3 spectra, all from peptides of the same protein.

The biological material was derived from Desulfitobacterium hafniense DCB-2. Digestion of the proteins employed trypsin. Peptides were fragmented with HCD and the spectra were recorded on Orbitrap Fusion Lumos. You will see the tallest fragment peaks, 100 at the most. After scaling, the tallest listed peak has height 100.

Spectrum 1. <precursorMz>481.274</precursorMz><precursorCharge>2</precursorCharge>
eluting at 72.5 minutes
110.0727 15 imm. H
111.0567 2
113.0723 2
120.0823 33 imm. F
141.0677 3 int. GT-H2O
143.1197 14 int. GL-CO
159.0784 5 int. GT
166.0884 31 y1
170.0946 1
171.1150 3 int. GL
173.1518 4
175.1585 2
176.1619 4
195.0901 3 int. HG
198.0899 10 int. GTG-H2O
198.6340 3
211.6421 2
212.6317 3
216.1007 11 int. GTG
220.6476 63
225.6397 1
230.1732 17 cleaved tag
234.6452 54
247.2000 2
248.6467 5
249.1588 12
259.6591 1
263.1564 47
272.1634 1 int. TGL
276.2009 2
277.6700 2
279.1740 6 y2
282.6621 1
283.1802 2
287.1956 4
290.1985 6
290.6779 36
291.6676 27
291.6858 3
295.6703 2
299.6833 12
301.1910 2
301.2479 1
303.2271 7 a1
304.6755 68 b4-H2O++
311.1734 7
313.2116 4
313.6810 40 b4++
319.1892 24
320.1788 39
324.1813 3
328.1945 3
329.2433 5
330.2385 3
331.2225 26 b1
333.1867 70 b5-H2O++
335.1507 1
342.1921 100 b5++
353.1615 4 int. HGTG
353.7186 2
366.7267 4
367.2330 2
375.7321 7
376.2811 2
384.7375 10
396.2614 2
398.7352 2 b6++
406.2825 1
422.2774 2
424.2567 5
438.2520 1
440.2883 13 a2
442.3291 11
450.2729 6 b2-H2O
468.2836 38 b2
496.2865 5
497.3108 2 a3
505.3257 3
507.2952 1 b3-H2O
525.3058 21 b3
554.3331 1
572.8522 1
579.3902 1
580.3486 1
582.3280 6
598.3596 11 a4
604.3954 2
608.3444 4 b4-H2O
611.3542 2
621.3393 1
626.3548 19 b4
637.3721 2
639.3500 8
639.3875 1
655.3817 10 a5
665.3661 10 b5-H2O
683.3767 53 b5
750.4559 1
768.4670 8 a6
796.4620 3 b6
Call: [TMT6plex]-THGTGLF
Match probability: 0.95
Competing matches: nothing close

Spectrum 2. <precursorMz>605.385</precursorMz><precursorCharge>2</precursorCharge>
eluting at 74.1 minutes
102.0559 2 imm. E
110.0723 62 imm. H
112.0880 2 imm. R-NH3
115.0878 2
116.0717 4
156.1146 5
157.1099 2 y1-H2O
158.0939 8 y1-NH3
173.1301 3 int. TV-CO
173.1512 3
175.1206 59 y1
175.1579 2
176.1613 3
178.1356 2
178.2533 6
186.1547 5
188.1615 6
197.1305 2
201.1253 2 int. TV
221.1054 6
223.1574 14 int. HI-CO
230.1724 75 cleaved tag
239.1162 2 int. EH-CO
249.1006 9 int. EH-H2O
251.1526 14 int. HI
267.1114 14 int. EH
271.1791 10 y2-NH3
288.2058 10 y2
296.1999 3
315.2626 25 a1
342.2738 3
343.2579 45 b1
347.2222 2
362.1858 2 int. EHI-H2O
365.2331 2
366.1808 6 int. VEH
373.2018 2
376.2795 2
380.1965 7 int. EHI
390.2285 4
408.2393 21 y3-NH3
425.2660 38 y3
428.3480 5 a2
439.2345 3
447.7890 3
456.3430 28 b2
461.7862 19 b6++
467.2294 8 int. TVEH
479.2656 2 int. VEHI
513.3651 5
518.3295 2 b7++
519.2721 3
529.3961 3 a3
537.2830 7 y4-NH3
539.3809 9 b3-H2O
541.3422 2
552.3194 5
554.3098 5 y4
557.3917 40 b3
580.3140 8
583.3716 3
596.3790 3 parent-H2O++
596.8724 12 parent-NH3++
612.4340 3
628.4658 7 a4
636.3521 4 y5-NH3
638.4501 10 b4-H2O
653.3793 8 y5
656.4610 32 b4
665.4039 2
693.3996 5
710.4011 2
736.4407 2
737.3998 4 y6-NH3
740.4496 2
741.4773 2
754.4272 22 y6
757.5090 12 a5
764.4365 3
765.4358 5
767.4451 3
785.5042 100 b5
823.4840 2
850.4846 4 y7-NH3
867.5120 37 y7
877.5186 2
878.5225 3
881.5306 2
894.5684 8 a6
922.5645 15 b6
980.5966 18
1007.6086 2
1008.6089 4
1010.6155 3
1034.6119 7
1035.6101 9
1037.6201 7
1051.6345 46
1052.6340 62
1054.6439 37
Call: [TMT6plex]-LITVEHIR
Match probability: 0.99
Competing matches: nothing close

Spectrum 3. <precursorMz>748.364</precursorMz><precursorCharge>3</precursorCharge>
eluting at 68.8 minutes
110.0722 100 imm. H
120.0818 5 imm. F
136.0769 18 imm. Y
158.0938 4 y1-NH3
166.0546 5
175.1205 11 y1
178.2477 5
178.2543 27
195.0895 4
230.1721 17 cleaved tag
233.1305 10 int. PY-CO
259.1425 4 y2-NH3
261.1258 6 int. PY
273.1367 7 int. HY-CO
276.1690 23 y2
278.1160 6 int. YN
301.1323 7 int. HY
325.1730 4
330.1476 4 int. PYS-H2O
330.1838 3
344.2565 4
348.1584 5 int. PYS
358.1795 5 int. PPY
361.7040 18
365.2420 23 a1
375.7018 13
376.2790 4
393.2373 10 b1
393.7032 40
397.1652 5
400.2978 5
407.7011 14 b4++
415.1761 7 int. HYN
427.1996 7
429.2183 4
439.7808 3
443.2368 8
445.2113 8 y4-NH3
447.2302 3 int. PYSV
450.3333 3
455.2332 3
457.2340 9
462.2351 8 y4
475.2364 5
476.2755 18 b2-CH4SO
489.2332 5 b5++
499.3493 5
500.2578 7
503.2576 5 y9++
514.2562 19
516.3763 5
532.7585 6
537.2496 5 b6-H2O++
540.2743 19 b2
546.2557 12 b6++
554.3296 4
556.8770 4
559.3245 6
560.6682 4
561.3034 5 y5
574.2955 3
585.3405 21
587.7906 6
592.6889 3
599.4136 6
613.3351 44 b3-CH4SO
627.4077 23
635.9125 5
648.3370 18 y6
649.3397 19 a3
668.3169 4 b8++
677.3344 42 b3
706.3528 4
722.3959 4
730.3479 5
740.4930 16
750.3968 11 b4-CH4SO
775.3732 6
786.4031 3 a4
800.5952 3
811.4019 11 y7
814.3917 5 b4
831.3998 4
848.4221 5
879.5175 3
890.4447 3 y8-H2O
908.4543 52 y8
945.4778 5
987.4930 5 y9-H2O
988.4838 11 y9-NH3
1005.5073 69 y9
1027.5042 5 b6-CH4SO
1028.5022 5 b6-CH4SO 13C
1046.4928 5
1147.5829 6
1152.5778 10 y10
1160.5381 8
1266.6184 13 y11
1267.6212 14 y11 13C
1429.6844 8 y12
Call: [TMT6plex]-YM[Oxidation]HHYNFPPYSVGETR
Match probability: 0.99
Competing matches: nothing close

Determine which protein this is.
Polyribonucleotide nucleotidyltransferase (pnp, B8FR00).

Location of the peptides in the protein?
LITVEHIR (313-320), THGTGLF (342-348), YMHHYNFPPYSVGETR (381-396).

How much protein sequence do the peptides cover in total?
Out of 723 residues, 31; that is 4%.